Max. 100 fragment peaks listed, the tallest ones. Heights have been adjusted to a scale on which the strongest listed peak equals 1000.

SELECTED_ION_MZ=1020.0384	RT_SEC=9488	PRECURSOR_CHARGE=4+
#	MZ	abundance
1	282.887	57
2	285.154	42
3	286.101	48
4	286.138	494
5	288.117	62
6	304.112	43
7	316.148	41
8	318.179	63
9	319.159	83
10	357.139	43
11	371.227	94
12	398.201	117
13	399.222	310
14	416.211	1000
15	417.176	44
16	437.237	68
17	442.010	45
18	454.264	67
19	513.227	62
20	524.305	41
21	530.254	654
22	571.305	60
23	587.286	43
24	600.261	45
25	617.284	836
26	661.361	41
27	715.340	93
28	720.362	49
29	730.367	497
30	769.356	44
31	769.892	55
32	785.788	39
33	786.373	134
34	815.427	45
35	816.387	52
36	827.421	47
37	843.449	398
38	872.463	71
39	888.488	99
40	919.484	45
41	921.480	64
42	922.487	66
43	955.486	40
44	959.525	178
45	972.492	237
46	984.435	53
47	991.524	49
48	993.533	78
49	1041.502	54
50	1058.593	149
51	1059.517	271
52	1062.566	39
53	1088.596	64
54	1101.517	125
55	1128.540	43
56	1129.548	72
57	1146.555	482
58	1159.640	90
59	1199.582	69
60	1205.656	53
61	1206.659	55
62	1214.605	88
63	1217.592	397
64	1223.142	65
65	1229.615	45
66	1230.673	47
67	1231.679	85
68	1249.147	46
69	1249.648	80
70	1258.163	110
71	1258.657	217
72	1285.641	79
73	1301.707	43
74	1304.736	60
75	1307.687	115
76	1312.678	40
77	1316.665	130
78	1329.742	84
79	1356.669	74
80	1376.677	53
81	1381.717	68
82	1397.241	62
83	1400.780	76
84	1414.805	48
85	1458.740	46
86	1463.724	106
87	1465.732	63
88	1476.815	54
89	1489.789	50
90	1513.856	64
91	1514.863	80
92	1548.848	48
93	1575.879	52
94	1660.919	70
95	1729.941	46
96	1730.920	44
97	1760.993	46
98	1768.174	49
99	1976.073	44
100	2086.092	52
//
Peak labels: 319.159 [y3 +DGK] | 416.211 [y4 +P] | 617.284 [y6 +SN] | 730.367 [y7 +L] | 843.449 [y8 +L] | 972.492 [y9 +E] | 1059.517 [y10 +S] | 1146.555 [y11 +S] | 1217.592 [y12 +A] | 1316.665 [y13 +V] | 1463.724 [y14 +F] | 2086.092 [y20] | 286.138 [b3 +GVE] | 399.222 [b4 +I] | 530.254 [b5 +M] | 587.286 [b6 +G] | 715.340 [b7 +Q] | 786.373 [b8 +A] | 1101.517 [b11 +SEV] | 1214.605 [b12 +L] | 1285.641 [b13 +A] | 1356.669 [b14 +A] | 1258.163 [b25²⁺] | 1307.687 [b26²⁺ +V] | 1730.920 [b34²⁺] | 398.201 [y4-H2O] | 513.227 [y5-NH3] | 600.261 [y6-NH3] | 1041.502 [y10-H2O] | 1128.540 [y11-H2O] | 1199.582 [y12-H2O] | 769.356 [b8-NH3] | 984.435 [b10-H2O] | 1249.147 [b25-H2O²⁺] | 1249.648 [b25-NH3²⁺] | 371.227 [a4] | 285.154 [internal-VGQ] | 286.101 [internal-SSE-H2O] | 288.117 [internal-ASE] | 304.112 [internal-SSE] | 316.148 [internal-SEV] | 318.179 [internal-AVF] | 524.305 [internal-PILEA] | 1258.657 [b25²⁺ iso1]
Likeliest peptide: GVEIMGQASEVLAATVGQLHPILEAVFVASSELLSNPDGK
Probability correct: 0.99
Runners-up: none close
Modifications: none
Calculated monoisotopic mass: 4076.1140 Da
Bonds covered: 23 of 39
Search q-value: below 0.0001
Protein match: Rapunzel 5 (rpz5, A0A671W2N1)
Species: Sparus aurata
Residues the ladder does not order: G1-E3, S9-V11, T15-H20, P21-A25, S35-N36, D38-K40

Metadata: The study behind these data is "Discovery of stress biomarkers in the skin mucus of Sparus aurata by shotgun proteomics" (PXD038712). The sample is from Sparus aurata. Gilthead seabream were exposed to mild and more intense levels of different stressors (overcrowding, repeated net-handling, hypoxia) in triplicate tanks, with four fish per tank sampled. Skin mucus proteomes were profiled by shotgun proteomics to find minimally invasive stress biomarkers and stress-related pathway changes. Recorded for this sample: material: skin mucus; treatment: repeated net-handling. Peptides were produced with trypsin as the protease. The data come from Q Exactive.